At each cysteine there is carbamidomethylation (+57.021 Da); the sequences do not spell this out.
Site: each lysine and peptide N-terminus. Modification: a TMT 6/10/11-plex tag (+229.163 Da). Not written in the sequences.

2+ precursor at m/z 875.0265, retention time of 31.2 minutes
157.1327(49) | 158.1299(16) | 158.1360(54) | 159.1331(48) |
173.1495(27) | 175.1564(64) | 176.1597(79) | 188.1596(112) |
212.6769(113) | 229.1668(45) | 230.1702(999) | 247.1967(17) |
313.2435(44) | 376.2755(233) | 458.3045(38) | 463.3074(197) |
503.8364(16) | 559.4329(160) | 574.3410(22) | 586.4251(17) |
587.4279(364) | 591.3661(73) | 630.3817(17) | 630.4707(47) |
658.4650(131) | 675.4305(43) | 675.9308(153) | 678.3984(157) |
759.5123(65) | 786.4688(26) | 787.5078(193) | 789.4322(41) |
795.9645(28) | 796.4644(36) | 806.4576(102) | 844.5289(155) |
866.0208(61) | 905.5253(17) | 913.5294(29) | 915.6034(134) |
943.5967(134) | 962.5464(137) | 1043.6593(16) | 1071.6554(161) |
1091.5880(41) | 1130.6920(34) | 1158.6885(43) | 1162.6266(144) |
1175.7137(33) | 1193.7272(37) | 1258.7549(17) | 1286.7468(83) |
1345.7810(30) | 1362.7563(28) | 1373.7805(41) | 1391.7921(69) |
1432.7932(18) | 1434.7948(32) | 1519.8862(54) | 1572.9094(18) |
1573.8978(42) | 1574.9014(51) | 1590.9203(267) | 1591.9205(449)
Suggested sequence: KAEGVQSQSK
Estimated probability: 0.99
Other possibilities: none in contention
Chemical formula: C67[13C]12H136N17[15N]3O23
Monoisotopic mass: 1748.0401 Da
Error: -0.9 ppm
Intensity explained: 65%
Cleavages seen: 9 of 9
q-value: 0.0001
Source protein: Ribosome-binding protein 1 (Rrbp1, Q99PL5)
Location: 702-711
Protein's organism: Mus musculus
Peak identities: 230.1702 [intact tag], 376.2755 [y1], 463.3074 [y2], 559.4329 [a1], 574.3410 [y3-17], 587.4279 [b1], 591.3661 [y3], 630.4707 [a2], 658.4650 [b2], 678.3984 [y4], 759.5123 [a3], 787.5078 [b3], 789.4322 [y5-17], 806.4576 [y5], 844.5289 [b4], 866.0208 [p-18^2], 905.5253 [y6], 915.6034 [a5], 943.5967 [b5], 962.5464 [y7], 1043.6593 [a6], 1071.6554 [b6], 1091.5880 [y8], 1130.6920 [a7], 1158.6885 [b7], 1162.6266 [y9], 1258.7549 [a8], 1286.7468 [b8], 1345.7810 [a9], 1373.7805 [b9]

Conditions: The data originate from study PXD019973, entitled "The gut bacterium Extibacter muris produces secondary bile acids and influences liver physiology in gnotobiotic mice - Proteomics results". Source organism: Mus musculus. Conditions of this sample: material: liver. Digestion enzyme: trypsin. Analysis was carried out on Q Exactive HF.